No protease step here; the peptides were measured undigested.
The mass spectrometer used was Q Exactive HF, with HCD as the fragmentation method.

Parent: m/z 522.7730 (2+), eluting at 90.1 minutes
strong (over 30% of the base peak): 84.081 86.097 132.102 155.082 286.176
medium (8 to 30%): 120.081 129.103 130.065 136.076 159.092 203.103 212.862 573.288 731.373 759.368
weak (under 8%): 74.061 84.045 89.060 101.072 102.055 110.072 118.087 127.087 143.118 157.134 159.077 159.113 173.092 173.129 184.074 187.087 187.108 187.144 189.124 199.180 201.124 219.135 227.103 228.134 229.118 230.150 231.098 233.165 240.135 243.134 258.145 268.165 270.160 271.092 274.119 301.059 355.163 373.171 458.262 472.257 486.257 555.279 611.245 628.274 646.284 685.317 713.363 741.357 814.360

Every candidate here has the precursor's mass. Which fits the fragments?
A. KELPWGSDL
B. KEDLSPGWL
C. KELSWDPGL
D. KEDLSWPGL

D, which is KEDLSWPGL. Matched ions (b and y): 2 for A, 6 for B, 6 for C and 9 for D.

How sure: 0.99
Peak identities: 84.045 (Imm-E-H2O), 84.081 (Imm-K-NH3), 86.097 (Imm-L/I), 102.055 (Imm-E), 127.087 (int PG-CO), 132.102 (y_1), 155.082 (int PG), 159.092 (Imm-W), 173.129 (int LS-CO), 189.124 (y_2), 201.124 (int LS), 229.118 (int DL), 230.150 (a_2), 240.135 (b_2-H2O), 258.145 (b_2), 268.165 (y_3-H2O), 274.119 (int SW), 286.176 (y_3), 355.163 (b_3-H2O), 373.171 (b_3), 458.262 (a_4), 472.257 (y_4), 486.257 (b_4), 555.279 (b_5-H2O), 573.288 (b_5), 731.373 (a_6), 741.357 (b_6-H2O), 759.368 (b_6)